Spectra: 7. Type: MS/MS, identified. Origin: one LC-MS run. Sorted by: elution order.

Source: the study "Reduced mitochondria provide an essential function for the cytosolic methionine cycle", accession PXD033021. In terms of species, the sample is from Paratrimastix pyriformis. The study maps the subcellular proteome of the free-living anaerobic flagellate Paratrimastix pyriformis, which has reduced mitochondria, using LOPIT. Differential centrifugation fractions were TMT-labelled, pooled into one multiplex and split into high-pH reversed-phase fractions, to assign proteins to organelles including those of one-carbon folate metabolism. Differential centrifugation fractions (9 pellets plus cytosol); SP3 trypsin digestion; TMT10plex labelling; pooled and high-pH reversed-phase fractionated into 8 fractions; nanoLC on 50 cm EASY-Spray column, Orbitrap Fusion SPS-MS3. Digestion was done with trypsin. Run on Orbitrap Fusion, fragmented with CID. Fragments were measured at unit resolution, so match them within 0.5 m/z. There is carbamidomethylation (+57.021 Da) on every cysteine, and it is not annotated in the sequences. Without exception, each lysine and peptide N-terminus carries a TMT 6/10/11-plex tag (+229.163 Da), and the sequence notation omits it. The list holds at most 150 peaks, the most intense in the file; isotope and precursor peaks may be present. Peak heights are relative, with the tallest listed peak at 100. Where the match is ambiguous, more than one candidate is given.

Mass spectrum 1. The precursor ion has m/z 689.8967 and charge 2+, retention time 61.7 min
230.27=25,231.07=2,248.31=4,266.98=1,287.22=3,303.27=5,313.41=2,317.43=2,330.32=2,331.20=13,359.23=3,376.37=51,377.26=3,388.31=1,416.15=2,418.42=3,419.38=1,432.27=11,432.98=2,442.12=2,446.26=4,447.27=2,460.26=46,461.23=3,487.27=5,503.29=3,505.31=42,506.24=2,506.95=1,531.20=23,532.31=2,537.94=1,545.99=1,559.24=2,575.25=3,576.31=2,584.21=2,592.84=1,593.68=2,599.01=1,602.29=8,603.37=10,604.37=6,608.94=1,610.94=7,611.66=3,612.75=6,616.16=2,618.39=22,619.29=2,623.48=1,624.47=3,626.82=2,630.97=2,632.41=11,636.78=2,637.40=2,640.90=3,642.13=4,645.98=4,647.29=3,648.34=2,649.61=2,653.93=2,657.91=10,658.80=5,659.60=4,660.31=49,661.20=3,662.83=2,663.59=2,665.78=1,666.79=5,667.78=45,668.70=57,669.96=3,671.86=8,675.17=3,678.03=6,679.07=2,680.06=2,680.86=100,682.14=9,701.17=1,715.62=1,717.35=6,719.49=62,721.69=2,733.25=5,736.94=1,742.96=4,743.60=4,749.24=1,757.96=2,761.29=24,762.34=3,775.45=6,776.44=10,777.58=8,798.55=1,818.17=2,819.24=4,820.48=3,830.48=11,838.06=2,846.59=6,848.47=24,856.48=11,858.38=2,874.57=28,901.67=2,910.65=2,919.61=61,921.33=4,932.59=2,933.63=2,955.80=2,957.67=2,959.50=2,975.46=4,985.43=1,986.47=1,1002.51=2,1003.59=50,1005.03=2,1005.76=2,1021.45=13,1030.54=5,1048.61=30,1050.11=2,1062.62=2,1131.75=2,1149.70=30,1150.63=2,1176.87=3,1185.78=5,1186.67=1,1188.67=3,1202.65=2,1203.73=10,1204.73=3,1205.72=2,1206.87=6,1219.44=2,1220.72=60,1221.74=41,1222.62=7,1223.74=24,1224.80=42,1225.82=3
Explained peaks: 680.86 = precursor-H2O^2 | 719.49 = y4 | 919.61 = y6 | 376.37 = y1 | 1003.59 = b7 | 660.31 = b4 | 460.26 = b2 | 505.31 = y2 | 1048.61 = y7 | 874.57 = b6 | 848.47 = y5 | 761.29 = b5 | 531.20 = b3 | 618.39 = y3 | 331.20 = b1 | 432.27 = a2 | 830.48 = y5-H2O | 856.48 = b6-H2O | 487.27 = y2-H2O | 303.27 = a1 | 1030.54 = y7-H2O | 661.20 = b4 13C | 762.34 = b5 13C | 359.23 = y1-NH3 | 461.23 = b2 13C | 503.29 = a3 | 377.26 = y1 13C | 619.29 = y3 13C | 532.31 = b3 13C | 506.24 = y2 13C
What it could be:
1. TEAETIEK (firm)

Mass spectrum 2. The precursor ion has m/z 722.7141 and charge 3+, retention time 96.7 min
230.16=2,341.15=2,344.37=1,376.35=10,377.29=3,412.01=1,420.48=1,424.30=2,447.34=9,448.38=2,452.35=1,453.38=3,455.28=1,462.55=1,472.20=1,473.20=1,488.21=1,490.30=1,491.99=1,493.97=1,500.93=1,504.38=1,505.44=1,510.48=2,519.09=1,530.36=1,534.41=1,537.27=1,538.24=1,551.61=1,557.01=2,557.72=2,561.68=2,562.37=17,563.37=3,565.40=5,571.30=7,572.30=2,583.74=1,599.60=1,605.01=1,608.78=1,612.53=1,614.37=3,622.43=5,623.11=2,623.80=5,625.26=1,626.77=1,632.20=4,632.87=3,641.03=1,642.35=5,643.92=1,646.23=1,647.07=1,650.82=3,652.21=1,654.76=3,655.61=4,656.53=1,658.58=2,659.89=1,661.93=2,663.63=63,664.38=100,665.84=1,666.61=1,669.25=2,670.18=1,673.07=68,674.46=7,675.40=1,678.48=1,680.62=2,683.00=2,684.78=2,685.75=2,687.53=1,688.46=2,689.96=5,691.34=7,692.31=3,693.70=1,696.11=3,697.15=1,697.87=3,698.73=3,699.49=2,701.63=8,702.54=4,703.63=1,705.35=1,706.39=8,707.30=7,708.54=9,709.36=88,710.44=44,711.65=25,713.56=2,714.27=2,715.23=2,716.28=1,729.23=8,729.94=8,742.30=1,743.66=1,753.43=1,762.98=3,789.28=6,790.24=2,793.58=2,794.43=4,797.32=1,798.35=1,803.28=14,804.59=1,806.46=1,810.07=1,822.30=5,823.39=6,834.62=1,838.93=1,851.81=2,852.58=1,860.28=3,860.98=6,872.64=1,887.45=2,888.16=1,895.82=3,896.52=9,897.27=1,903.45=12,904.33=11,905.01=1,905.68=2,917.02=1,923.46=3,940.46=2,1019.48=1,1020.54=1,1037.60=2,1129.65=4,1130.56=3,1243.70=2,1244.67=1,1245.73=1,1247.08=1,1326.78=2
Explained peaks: 709.36 = y4 | 673.07 = b10^2 | 663.63 = b10-H2O^2 | 710.44 = y4 13C | 562.37 = y3 | 803.28 = b12^2 | 903.45 = b6 | 376.35 = y1 | 447.34 = y2 | 729.23 = b11^2 | 571.30 = b3 | 642.35 = b4 | 565.40 = b8^2 | 622.43 = b9^2 | 1129.65 = b8 | 1130.56 = b8 13C | 762.98 = y11^2 | 563.37 = y3 13C | 923.46 = y6 | 377.29 = y1 13C | 1243.70 = b9 | 572.30 = b3 13C | 448.38 = y2 13C | 1244.67 = b9 13C
What it could be:
1. NQVAM(+15.99)NPENTIFDAK (firm)

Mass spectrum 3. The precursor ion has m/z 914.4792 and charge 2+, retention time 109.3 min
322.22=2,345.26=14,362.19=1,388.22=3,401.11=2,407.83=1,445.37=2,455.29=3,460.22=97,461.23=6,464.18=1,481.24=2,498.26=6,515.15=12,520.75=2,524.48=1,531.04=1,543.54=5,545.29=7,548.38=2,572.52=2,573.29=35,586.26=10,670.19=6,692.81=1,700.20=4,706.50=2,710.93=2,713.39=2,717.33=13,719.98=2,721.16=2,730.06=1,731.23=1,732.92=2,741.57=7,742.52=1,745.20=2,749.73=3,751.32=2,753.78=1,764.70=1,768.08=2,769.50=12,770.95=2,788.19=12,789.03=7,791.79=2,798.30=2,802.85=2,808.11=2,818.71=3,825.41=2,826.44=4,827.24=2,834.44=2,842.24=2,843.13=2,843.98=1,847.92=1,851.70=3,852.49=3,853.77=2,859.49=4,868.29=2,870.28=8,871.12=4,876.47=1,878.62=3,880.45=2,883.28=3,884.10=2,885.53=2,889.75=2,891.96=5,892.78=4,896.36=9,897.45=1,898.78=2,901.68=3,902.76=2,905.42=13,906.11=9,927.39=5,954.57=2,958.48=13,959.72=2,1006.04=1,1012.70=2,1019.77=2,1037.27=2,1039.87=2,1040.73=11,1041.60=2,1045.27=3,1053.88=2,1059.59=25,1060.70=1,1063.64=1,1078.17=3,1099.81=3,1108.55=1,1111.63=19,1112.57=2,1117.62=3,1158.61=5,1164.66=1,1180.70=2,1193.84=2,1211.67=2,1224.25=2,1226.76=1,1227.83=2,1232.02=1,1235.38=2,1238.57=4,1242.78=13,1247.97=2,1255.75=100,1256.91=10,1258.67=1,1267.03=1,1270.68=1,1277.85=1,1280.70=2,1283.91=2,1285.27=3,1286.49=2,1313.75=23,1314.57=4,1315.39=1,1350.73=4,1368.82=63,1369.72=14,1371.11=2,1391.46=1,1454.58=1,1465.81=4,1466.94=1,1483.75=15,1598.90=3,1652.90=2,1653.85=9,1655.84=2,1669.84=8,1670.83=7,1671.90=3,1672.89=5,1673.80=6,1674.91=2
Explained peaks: 1255.75 = y12 | 460.22 = b2 | 1368.82 = y13 | 573.29 = b3 | 1059.59 = y10 | 1313.75 = b11 | 1111.63 = b9 | 1483.75 = y14 | 1369.72 = y13 13C | 345.26 = b1 | 717.33 = y6 | 958.48 = y9 | 905.42 = precursor-H2O^2 | 1242.78 = b10 | 515.15 = y4 | 769.50 = b5 | 788.19 = y7 | 1040.73 = b8 | 586.26 = y5 | 1256.91 = y12 13C | 1653.85 = b14 | 870.28 = b6 | 545.29 = a3 | 741.57 = a5 | 789.03 = y7 13C | 498.26 = y4-NH3 | 461.23 = b2 13C | 927.39 = b7 | 1158.61 = y11 | 1314.57 = b11 13C | 1350.73 = y13-H2O | 1465.81 = y14-H2O | 871.12 = b6 13C | 1238.57 = y12-NH3 | 852.49 = b6-H2O | 1112.57 = b9 13C | 1060.70 = y10 13C | 1466.94 = y14-H2O 13C
What it could be:
1. DDLPVTGLAMAPNER (firm)

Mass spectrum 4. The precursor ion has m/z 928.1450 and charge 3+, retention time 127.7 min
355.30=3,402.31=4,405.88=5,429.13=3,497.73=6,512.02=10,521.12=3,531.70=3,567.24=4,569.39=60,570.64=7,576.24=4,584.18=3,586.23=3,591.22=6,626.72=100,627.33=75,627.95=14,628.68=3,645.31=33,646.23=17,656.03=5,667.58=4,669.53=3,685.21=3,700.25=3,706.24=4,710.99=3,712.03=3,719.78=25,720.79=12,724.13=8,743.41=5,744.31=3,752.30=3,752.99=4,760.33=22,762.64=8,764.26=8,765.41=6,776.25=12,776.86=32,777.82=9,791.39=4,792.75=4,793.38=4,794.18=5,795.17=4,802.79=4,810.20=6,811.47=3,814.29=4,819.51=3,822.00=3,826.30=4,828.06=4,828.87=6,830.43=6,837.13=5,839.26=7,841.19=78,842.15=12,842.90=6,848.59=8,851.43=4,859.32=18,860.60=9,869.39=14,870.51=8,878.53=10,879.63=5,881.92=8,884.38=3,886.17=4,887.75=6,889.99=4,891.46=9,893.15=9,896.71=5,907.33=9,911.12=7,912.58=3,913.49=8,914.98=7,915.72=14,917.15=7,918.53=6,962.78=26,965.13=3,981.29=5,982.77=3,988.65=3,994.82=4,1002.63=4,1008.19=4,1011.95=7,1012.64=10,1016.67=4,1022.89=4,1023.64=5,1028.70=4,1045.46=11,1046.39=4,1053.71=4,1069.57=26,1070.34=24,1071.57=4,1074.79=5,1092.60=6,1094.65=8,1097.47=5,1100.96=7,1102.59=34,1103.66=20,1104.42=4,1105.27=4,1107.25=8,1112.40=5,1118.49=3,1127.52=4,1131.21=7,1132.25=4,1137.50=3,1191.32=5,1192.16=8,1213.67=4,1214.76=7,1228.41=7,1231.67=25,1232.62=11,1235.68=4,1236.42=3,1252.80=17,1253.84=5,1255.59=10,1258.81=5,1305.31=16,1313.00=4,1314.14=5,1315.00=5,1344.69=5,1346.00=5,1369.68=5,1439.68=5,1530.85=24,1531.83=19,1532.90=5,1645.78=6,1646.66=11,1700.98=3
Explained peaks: 626.72 = b9^2 | 841.19 = b12^2 | 569.39 = b8^2 | 1102.59 = y10 | 645.31 = y5 | 776.86 = b11^2 | 962.78 = b15^2 | 1069.57 = b17^2 | 1231.67 = y11 | 1530.85 = y13 | 760.33 = y6 | 1103.66 = y10 13C | 1531.83 = y13 13C | 859.32 = y7 | 646.23 = y5 13C | 1252.80 = b9 | 869.39 = b13^2 | 1045.46 = y9 | 1232.62 = y11 13C | 512.02 = b7^2 | 1255.59 = b20^2 | 860.60 = b13-H2O^2 | 1645.78 = y14 | 1344.69 = y12 | 1253.84 = b9 13C | 402.31 = y3 | 1046.39 = y9 13C
What it could be:
1. VVRPELVDDWLEGDAVDNEQVR (firm)

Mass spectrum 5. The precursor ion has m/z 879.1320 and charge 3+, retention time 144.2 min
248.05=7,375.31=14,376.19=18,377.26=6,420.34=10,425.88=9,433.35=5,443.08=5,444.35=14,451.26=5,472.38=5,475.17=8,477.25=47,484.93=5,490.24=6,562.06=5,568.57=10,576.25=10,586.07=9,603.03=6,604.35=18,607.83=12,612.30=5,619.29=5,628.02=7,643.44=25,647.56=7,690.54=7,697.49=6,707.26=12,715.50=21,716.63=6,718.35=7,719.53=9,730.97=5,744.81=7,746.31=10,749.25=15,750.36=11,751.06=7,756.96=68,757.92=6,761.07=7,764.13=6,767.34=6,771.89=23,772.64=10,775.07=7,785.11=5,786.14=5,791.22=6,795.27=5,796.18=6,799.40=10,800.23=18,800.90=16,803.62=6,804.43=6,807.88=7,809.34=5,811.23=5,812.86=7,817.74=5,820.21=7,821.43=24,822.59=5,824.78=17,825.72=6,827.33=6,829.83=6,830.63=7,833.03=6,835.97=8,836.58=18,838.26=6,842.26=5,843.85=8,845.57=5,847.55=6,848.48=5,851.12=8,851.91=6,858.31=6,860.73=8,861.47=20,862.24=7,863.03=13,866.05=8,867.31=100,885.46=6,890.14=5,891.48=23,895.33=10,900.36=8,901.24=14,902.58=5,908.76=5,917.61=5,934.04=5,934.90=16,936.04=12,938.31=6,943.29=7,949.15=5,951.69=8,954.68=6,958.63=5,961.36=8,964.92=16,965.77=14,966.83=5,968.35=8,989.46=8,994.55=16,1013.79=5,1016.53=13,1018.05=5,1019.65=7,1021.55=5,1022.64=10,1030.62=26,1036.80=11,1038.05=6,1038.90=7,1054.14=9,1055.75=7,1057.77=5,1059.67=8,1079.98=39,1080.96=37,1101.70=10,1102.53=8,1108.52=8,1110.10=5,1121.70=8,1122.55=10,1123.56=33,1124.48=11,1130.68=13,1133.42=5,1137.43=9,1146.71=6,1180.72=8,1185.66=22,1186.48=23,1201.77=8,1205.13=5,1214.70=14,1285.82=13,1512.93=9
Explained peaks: 756.96 = b13^2 | 477.25 = y5 | 1079.98 = b19^2 | 1123.56 = y11 | 1030.62 = b18^2 | 715.50 = b5 | 836.58 = y8 | 800.90 = b14^2 | 964.92 = b17^2 | 1214.70 = b10 | 1285.82 = b11 | 707.26 = y7 | 1036.80 = y10 | 1124.48 = y11 13C | 576.25 = y6 | 1101.70 = b9 | 420.34 = y4 | 1137.43 = b21^2 | 1512.93 = b13 | 1180.72 = b22^2 | 1102.53 = b9 13C | 885.46 = b7 | 716.63 = b5 13C | 697.49 = b5-H2O
What it could be:
1. ALTEAGITDIAQVSSLEMVGGSTR (firm)

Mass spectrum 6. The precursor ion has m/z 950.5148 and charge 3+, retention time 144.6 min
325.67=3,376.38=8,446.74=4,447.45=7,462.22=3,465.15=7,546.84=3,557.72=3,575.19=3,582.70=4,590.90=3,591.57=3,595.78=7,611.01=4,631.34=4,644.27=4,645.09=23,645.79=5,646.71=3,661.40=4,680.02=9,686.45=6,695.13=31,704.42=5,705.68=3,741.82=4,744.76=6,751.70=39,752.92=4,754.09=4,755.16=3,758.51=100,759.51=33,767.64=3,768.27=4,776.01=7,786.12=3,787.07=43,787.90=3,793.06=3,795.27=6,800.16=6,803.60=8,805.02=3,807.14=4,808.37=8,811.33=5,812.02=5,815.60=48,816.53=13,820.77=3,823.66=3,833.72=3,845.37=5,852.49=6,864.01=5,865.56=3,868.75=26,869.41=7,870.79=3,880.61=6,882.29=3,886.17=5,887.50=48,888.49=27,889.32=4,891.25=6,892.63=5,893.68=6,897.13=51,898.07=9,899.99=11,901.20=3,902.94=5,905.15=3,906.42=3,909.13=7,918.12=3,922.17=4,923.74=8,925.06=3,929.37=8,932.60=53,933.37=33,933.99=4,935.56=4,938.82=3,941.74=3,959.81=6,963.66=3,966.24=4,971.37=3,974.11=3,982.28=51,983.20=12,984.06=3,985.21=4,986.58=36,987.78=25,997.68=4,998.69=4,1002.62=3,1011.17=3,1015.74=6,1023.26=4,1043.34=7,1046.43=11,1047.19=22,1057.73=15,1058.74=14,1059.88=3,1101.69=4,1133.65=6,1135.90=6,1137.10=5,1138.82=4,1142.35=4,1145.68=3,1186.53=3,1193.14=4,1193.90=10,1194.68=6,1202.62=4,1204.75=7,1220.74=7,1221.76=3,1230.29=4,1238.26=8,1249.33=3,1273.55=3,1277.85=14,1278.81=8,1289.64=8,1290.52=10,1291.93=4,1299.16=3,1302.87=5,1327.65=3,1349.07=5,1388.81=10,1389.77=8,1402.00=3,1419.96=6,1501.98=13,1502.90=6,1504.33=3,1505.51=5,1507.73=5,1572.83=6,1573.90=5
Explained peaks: 758.51 = y5 | 932.60 = b15^2 | 982.28 = b16^2 | 897.13 = b14^2 | 887.50 = y6 | 815.60 = b13^2 | 787.07 = b12^2 | 751.70 = b11^2 | 986.58 = y7 | 759.51 = y5 13C | 695.13 = b10^2 | 888.49 = y6 13C | 1057.73 = y8 | 1277.85 = y10 | 1501.98 = b11 | 1046.43 = b17^2 | 1388.81 = b10 | 923.74 = b15-H2O^2 | 1289.64 = b9 | 1278.81 = y10 13C | 376.38 = y1 | 1389.77 = b10 13C | 1220.74 = y9 | 447.45 = y2 | 1572.83 = b12 | 1502.90 = b11 13C | 1133.65 = b7 | 1573.90 = b12 13C | 661.40 = y4 | 906.42 = b5 | 1221.76 = y9 13C
What it could be:
1. WCSNEINGVVIAGYAVEPTLAK (firm)

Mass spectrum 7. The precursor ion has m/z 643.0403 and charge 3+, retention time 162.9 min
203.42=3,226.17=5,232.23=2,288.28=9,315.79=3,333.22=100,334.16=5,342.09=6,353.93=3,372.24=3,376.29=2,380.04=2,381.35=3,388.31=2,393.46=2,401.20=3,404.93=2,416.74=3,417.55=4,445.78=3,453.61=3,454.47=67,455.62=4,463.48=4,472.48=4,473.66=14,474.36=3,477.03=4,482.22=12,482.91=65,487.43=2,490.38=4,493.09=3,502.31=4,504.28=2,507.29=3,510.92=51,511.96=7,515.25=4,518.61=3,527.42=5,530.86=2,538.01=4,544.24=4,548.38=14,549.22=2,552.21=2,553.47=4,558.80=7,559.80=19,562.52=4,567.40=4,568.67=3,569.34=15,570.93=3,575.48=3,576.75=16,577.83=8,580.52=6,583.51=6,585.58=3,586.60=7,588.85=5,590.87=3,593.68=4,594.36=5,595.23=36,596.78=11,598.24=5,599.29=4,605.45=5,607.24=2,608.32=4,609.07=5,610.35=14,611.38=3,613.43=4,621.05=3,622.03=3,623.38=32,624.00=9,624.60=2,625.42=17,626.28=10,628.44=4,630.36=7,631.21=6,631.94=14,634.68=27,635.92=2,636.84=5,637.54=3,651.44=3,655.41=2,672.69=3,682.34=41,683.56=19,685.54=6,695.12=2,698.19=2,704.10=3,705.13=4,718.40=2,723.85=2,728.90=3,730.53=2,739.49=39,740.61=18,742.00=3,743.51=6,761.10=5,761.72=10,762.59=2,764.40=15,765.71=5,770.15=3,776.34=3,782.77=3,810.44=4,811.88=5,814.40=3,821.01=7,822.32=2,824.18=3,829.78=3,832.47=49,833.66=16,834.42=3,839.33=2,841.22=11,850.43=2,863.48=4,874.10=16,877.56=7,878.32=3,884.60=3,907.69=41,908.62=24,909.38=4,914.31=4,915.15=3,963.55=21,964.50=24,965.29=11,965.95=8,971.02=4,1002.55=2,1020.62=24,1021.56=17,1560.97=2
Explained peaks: 454.47 = y9^2 | 482.91 = y10^2 | 510.92 = b8^2 | 832.47 = b6 | 907.69 = y9 | 682.34 = y6 | 739.49 = y7 | 595.23 = b10^2 | 623.38 = b11^2 | 964.50 = y10 | 908.62 = y9 13C | 1020.62 = b8 | 963.55 = b7 | 559.80 = b9^2 | 740.61 = y7 13C | 1021.56 = b8 13C | 833.66 = b6 13C | 764.40 = b14^2 | 548.38 = y11^2 | 288.28 = y2 | 472.48 = y4 | 810.44 = y8 | 401.20 = y3
What it could be:
1. VFLDGAMGPAGPLALLR (firm)